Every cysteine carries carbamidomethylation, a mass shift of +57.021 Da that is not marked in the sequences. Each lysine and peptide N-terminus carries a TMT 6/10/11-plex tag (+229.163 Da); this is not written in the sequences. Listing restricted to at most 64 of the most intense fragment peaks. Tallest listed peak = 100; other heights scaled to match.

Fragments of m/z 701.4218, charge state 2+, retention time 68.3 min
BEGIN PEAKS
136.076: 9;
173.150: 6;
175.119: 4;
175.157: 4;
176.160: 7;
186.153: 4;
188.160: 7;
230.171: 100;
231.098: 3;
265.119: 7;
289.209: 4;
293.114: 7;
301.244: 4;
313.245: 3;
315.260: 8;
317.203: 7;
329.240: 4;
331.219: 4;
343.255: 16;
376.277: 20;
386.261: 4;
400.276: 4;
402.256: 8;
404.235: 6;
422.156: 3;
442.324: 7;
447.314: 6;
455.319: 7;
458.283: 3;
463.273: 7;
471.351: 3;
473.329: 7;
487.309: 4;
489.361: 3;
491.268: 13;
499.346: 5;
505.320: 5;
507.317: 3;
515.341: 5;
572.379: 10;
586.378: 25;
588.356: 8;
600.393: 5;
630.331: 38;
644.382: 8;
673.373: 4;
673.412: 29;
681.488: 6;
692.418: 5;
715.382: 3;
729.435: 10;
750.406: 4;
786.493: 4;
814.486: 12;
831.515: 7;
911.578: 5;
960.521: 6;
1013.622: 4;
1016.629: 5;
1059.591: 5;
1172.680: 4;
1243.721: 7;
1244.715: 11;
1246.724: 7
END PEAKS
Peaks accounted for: {"230.171": "whole tag", "315.260": "a1", "343.255": "b1", "376.277": "y1", "442.324": "b2", "447.314": "y2", "471.351": "a3", "499.346": "b3", "600.393": "b4", "673.412": "y4", "692.418": "prec-H2O++", "729.435": "b5", "960.521": "y7", "1059.591": "y8"}
Sequence: LVGTEPEAK (confident)
PTMs: only the fixed ones
Elemental formula: C57[13C]8H110N12[15N]2O19
Cleavages seen: 7 of 8
Source protein: C-1-tetrahydrofolate synthase, cytoplasmic (ADE3, P07245)
Organism: Saccharomyces cerevisiae
Order not fixed by the main ion series: P6-E7

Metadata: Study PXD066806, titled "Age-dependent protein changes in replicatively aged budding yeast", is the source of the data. Sample origin: Saccharomyces cerevisiae. The study asks which nuclear proteins change in abundance in the earliest stages of replicative aging in budding yeast. Nuclei from young daughter cells (about 0-2 generations) and moderately aged mother cells (about 6-7 generations) from mini-chemostat aging devices were compared by TMT proteomics, with 5 biological replicates per group multiplexed together. The enzyme used for digestion was trypsin. Acquisition was done on Q Exactive.